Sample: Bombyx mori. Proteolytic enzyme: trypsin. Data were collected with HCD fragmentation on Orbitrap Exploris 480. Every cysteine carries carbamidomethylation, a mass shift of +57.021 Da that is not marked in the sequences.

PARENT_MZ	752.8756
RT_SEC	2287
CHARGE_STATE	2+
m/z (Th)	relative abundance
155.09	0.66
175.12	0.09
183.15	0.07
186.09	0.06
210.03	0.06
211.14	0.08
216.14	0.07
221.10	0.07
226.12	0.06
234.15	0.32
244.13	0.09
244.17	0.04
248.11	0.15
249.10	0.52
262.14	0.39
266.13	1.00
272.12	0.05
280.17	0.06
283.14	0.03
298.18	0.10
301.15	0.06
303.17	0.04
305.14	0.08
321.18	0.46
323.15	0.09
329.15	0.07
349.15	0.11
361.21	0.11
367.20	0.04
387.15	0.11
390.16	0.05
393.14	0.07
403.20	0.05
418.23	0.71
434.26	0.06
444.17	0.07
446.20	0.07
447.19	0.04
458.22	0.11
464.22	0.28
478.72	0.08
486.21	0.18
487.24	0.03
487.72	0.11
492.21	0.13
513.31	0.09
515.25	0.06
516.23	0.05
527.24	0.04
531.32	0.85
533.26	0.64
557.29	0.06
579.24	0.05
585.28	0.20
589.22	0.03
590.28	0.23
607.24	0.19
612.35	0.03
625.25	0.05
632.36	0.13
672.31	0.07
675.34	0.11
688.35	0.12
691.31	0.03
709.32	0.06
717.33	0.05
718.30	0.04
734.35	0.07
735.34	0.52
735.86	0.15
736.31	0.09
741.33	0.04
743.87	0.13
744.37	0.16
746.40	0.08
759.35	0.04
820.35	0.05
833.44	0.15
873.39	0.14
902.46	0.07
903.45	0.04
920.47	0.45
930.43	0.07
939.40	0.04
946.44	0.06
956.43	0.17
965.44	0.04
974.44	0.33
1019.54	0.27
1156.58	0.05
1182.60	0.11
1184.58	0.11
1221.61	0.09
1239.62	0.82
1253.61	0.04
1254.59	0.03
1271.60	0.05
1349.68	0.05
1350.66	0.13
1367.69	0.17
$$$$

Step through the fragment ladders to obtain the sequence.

Since the precursor at m/z 752.8756 has charge 2+, its neutral mass is 1503.737 Da.

y ions, from the C-terminus, starting at water plus a proton (19.018):
y2 234.15: +215.13 = a gap that may be K + S (this step gives no order)
y3 321.18: +87.03 = S
y4 434.26: +113.08 = L/I
y5 531.32: +97.06 = P
y6 632.36: +101.04 = T
y7 746.40: +114.04 = N
y8 833.44: +87.04 = S
y9 920.47: +87.03 = S
y10 1019.54: +99.07 = V
y11 1182.60: +163.06 = Y
y12 1239.62: +57.02 = G
y13 1367.69: +128.07 = Q
Delta mass, final y ion to intact peptide (MH+): 137.05 = H

b ladder as read from the N-terminus, with a proton (1.007) as the base:
b2 266.13: +265.12 = a gap that may be H + Q (this step gives no order)
b3 323.15: +57.02 = G
b4 486.21: +163.06 = Y
b5 585.28: +99.07 = V
b6 672.31: +87.03 = S
b7 759.35: +87.04 = S
b8 873.39: +114.04 = N
b9 974.44: +101.05 = T
b11 1184.58: +210.14 = a gap that may be L/I + P (this step gives no order)
b12 1271.60: +87.02 = S
Whole peptide (MH+, less water) minus the last b ion: 215.13 = a gap that may be K + S (this step gives no order)

Reading, N- to C-terminus: HQGYVSSNTPLS[gap 215.13] (unresolved stretches are given as masses). Each L may be isoleucine.

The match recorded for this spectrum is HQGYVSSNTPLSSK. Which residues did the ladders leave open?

The gap of 215.13 is SK, calculated 215.127.
Calculated mass 1503.732 Da; observed 1503.737 Da.

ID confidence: 99%
What each peak is: 183.15 = int PL-CO; 186.09 = int QG; 211.14 = int PL; 216.14 = y2-H2O; 234.15 = y2; 248.11 = b2-H2O; 249.10 = b2-NH3; 266.13 = b2; 280.17 = int PLS-H2O; 298.18 = int PLS; 303.17 = y3-H2O; 305.14 = b3-H2O; 321.18 = y3; 323.15 = b3; 349.15 = int QGY; 390.16 = int SSNT; 434.26 = y4; 458.22 = a4; 478.72 = b9-H2O++; 486.21 = b4; 487.72 = b9++; 513.31 = y5-H2O; 527.24 = b10-H2O++; 531.32 = y5; 557.29 = a5; 585.28 = b5; 632.36 = y6; 672.31 = b6; 675.34 = y13-H2O++; 741.33 = b7-H2O; 743.87 = prec-H2O++; 744.37 = prec-NH3++; 746.40 = y7; 759.35 = b7; 833.44 = y8; 873.39 = b8; 902.46 = y9-H2O; 903.45 = y9-NH3; 920.47 = y9; 946.44 = a9; 956.43 = b9-H2O; 974.44 = b9; 1019.54 = y10; 1156.58 = a11; 1182.60 = y11; 1184.58 = b11; 1221.61 = y12-H2O; 1239.62 = y12; 1271.60 = b12; 1349.68 = y13-H2O; 1350.66 = y13-NH3; 1367.69 = y13